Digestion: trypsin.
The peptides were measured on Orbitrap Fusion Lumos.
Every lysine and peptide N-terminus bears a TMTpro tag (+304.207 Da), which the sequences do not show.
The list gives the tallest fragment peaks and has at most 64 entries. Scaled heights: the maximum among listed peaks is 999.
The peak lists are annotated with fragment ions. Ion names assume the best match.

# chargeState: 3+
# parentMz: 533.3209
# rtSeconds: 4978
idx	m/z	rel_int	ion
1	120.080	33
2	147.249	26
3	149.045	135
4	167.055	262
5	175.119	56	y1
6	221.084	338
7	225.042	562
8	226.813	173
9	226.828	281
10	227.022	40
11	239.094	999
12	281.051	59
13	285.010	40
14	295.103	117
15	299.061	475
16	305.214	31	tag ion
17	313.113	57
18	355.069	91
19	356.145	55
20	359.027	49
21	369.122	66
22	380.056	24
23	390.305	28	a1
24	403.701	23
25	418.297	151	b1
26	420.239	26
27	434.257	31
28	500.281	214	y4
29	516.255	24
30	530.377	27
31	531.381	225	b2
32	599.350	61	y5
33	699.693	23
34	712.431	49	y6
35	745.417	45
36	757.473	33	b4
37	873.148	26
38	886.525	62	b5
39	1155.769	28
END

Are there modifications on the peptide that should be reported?
Yes, this peptide carries deamidation on Q10.

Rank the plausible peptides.
LIPEELVPVQ[Deamidated]R [95%]